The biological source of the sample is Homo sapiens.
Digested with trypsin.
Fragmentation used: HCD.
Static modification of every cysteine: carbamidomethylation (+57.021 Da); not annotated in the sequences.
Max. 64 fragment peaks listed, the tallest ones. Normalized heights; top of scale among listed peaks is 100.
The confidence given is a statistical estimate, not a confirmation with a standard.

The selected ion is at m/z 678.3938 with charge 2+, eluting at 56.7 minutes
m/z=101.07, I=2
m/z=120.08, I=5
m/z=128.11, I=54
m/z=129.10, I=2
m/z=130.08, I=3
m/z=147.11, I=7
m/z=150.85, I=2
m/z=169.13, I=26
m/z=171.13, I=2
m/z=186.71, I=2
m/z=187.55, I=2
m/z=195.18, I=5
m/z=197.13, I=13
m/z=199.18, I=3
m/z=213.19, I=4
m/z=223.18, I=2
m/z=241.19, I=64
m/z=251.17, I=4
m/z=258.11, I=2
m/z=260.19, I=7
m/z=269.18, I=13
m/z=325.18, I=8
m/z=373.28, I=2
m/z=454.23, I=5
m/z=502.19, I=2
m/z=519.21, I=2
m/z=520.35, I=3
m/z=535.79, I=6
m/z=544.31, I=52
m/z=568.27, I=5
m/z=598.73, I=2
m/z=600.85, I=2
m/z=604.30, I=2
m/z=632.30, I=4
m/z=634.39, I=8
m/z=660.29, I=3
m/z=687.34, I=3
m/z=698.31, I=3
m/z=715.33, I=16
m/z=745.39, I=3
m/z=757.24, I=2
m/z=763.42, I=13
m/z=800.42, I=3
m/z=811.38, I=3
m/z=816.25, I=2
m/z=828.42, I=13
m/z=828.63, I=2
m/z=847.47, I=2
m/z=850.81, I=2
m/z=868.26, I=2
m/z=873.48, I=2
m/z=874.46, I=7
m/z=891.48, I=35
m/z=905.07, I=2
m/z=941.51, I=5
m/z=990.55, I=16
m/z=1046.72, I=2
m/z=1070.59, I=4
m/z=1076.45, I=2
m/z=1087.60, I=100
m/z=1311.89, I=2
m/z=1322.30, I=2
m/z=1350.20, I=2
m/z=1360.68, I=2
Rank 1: [Acetyl]-LLPVQENFLLK (secure)
PTMs: acetylation on the N-terminus
Theoretical neutral mass: 1354.7860 Da
Error: -9.6 ppm
Intensity explained: 84%
Bonds covered: 10 of 10
Order taken from the database: none
Annotation:
101.07: imm Q
120.08: imm F
128.11: a1
129.10: y1-H2O
130.08: y1-NH3
147.11: y1
169.13: int(PV-CO)
197.13: int(PV)
241.19: a2
251.17: b2-H2O
258.11: int(QE)
260.19: y2
269.18: b2
325.18: int(PVQ)
373.28: y3
454.23: int(PVQE)
520.35: y4
535.79: y9-NH3^2
544.31: y9^2
568.27: int(PVQEN)
600.85: y10^2
634.39: y5
715.33: int(PVQENF)
763.42: y6
873.48: y7-H2O
874.46: y7-NH3
891.48: y7
990.55: y8
1070.59: y9-NH3
1087.60: y9